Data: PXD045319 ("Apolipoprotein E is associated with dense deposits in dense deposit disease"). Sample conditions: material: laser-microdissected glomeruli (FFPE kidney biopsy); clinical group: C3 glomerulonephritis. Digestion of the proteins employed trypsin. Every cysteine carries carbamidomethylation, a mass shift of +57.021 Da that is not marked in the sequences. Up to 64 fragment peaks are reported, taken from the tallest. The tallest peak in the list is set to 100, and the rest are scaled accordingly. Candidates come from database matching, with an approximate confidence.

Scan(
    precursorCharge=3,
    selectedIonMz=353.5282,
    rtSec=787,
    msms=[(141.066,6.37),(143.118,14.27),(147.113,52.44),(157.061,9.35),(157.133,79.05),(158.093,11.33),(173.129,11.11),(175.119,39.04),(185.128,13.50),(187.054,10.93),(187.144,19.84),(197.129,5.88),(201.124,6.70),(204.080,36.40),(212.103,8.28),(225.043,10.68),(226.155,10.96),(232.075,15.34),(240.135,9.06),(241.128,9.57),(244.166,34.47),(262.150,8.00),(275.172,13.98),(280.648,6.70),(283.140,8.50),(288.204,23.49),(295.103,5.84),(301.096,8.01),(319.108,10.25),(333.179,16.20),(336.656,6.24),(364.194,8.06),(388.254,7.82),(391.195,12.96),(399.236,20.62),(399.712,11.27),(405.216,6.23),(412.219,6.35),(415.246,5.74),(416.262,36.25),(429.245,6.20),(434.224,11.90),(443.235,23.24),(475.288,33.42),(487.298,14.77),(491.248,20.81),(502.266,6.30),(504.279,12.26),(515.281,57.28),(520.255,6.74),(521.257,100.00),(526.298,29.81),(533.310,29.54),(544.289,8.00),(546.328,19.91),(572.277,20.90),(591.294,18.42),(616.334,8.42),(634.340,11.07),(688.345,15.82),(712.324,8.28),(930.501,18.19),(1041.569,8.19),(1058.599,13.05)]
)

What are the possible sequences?
TRGQEAQLR - very high

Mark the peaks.
| m/z | ion |
|---|---|
| 158.093 | b3^2+ |
| 175.119 | y1 |
| 241.128 | b2-17 |
| 288.204 | y2 |
| 364.194 | y6-17^2+ |
| 399.236 | y3-17 |
| 416.262 | y3 |
| 434.224 | b8-17^2+ |
| 443.235 | b4 |
| 487.298 | y4 |
| 572.277 | b5 |
| 616.334 | y5 |

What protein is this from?
Nuclear receptor-interacting protein 2 (NRIP2, Q9BQI9), residues 66 to 74.

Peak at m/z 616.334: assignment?
Ion: y5. m/z: 616.334. Corresponds to the last 5 residues (EAQLR), charge 1+.

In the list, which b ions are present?
b3, b4 and b5.